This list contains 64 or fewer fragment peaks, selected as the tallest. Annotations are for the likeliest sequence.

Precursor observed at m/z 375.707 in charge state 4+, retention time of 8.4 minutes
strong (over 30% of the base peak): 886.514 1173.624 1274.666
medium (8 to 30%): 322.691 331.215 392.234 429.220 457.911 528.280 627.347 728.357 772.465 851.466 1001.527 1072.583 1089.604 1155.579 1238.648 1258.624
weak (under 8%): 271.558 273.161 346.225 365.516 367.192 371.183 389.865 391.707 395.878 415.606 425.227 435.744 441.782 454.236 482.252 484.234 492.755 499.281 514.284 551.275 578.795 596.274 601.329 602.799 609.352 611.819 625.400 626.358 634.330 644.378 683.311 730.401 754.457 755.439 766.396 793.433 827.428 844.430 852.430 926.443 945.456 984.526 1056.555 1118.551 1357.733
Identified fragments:
y4++	273.16
y5++	322.69
y2	331.22
PTTA internal	371.18
y3-NH3	429.22
y12+++	457.91
b5-NH3	482.25
y8-NH3++	492.76
b5	499.28
y4-NH3	528.28
y10-NH3++	578.80
y5-H2O	626.36
y5-NH3	627.35
y5	644.38
b7	728.36
y6-H2O	754.46
y6-NH3	755.44
y6	772.47
y7	886.51
y8-NH3	984.53
y8	1001.53
y9	1072.58
y10	1173.62
y11	1274.67
Proposed sequence: KPTTADNKVVDRR (confidence 0.99)
Formula: C62H110N22O21; Backbone bonds with an ion: 10 of 12; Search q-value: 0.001; Protein match: Microtubule-associated protein 6 (Map6, Q63560); Protein's organism: Rattus norvegicus; Precursor neutral mass: 1498.799 Da; Order not fixed by the main ion series: V10-D11

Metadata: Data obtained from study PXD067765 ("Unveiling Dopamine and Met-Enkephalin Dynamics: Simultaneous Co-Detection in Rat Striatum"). The sample was prepared from Rattus norvegicus. Fast-scan cyclic voltammetry at carbon microelectrodes was used to co-detect dopamine and met-enkephalin release in rat striatal slices under electrical stimulation of varying parameters. Peptides released from slices were captured on C18 microbeads and analysed by mass spectrometry to validate the enkephalin signals. Conditions of this sample: material: striatal slice releasate; extract: C18 microbead capture. The peptides went into the measurement without being digested by a protease. Tandem mass spectra were obtained on timsTOF Pro 2.